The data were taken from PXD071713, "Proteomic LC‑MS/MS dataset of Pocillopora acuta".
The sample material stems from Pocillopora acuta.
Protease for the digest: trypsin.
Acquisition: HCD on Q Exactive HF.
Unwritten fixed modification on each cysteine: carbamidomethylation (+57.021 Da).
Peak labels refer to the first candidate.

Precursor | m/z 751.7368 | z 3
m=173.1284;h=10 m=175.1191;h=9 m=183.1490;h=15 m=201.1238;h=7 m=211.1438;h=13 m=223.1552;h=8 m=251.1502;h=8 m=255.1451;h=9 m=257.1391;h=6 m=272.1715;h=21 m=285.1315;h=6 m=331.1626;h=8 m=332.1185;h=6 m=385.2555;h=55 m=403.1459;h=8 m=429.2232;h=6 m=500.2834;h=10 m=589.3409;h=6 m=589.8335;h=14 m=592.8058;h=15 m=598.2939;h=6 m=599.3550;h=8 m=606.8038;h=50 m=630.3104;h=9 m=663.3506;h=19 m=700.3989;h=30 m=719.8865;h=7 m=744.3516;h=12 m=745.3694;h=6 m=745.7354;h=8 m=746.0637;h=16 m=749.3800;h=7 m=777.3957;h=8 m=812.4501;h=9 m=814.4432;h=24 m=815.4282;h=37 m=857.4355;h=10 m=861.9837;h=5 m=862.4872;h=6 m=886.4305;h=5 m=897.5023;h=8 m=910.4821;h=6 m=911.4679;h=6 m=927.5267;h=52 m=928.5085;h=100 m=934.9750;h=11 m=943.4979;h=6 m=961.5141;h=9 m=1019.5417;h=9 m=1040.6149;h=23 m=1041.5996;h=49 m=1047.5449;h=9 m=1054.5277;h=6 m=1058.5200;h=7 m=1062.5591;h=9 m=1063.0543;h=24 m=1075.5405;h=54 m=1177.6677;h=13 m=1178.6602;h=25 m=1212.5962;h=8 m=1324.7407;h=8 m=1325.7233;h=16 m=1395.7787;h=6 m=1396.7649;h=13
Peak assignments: 175.1191: y1, 272.1715: y2, 385.2555: y3, 500.2834: y4, 599.3550: y5, 700.3989: y6, 815.4282: y7, 928.5085: y8, 1041.5996: y9, 1178.6602: y10, 589.8335: y10 2+, 1325.7233: y11, 1396.7649: y12, 812.4501: y14 2+, 861.9837: y15 2+, 897.5023: y16 2+, 1019.5417: y18 2+, 1063.0543: y19 2+, 331.1626: b3, 630.3104: b6, 744.3516: b7, 857.4355: b8, 429.2232: b8 2+, 1075.5405: b10, 1212.5962: b11, 606.8038: b11 2+, 663.3506: b12 2+, 719.8865: b13 2+, 777.3957: b14 2+, 934.9750: b17 2+, 255.1451: y2-NH3, 1054.5277: y19-NH3 2+, 1058.5200: b10-NH3, 598.2939: b11-NH3 2+, 1047.5449: a10, 745.7354: precursor-H2O 3+, 746.0637: precursor-NH3 3+, 173.1284: TV-CO internal, 183.1490: IP-CO internal, 201.1238: TV internal, 211.1438: IP internal, 223.1552: HI-CO internal, 251.1502: HI internal, 403.1459: SDEA internal, 862.4872: y15 2+ 13C
Plausible peptides:
1) KSDEAVNLAFHILN(+0.98)TVDIPR	very high, 99%
Formula: C100H161N27O32
Calculated monoisotopic mass: 2252.1801 Da
Error: +3.8 ppm
Matched intensity: 78%
Bond coverage: 19 of 19
Neutral mass: 2252.189 Da